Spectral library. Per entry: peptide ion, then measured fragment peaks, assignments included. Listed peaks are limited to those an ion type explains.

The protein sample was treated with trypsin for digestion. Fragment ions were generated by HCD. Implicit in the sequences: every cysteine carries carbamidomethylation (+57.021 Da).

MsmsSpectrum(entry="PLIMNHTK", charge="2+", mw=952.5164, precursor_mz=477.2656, ms2=[(104.054,5,"imm M"),(110.071,51,"imm H"),(129.102,43,"y1-H2O"),(130.087,13,"y1-NH3"),(147.112,25,"y1"),(183.149,100,"a2"),(199.181,7,"int LI-CO"),(211.144,54,"b2"),(227.175,5,"int LI"),(239.114,8,"int HT"),(248.161,9,"y2"),(252.109,15,"int NH"),(324.231,6,"b3"),(367.208,10,"y3-H2O"),(383.149,6,"int MNH"),(385.217,12,"y3"),(482.242,7,"y4-NH3"),(499.264,10,"y4"),(612.291,6,"y5-H2O"),(630.306,25,"y5"),(725.375,10,"y6-H2O"),(726.366,13,"y6-NH3"),(743.386,45,"y6"),(838.465,6,"y7-H2O"),(839.452,9,"y7-NH3"),(856.463,20,"y7")])
Confidence in the match: 99%

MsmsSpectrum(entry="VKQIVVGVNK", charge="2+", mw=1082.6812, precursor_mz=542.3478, ms2=[(129.102,100,"y1-H2O"),(130.086,4,"y1-NH3"),(147.113,6,"y1"),(157.097,2,"int VG"),(211.145,2,"b2-NH3"),(214.155,2,"int QI-CO"),(228.170,12,"b2"),(242.149,3,"int QI"),(243.145,1,"y2-H2O"),(244.130,4,"y2-NH3"),(256.165,2,"int VVG"),(261.155,13,"y2"),(338.222,2,"b3-H2O"),(341.217,4,"int QIV"),(356.229,8,"b3"),(360.223,2,"y3"),(369.251,2,"int IVVG"),(400.217,1,"y4-NH3"),(417.245,12,"y4"),(452.288,2,"b4-NH3"),(469.310,3,"b4"),(484.305,3,"y9-NH3^2"),(492.811,8,"y9^2"),(516.314,12,"y5"),(568.379,3,"b5"),(615.384,12,"y6"),(728.467,13,"y7"),(839.502,10,"y8-NH3"),(856.521,18,"y8")])
Confidence in the match: 99%

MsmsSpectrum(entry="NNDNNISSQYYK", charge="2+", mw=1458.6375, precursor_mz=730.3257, ms2=[(212.066,42,"b2-NH3"),(229.093,32,"b2"),(230.076,22,"int ND"),(310.176,41,"y2"),(326.111,15,"b3-H2O"),(327.092,24,"b3-NH3"),(344.120,22,"b3"),(441.136,14,"b4-NH3"),(458.159,13,"b4"),(473.239,34,"y3"),(555.179,16,"b5-NH3"),(688.330,35,"y5"),(775.363,100,"y6"),(1116.524,16,"y9")])
Confidence in the match: 99%

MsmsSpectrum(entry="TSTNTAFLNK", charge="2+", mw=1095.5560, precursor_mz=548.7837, ms2=[(129.102,100,"y1-H2O"),(130.086,39,"y1-NH3"),(147.113,75,"y1"),(161.092,93,"a2"),(171.076,38,"b2-H2O"),(261.155,74,"y2"),(272.125,32,"b3-H2O"),(374.239,50,"y3"),(404.174,27,"b4"),(521.305,53,"y4"),(592.345,34,"y5"),(693.401,56,"y6"),(908.473,44,"y8")])
Confidence in the match: 99%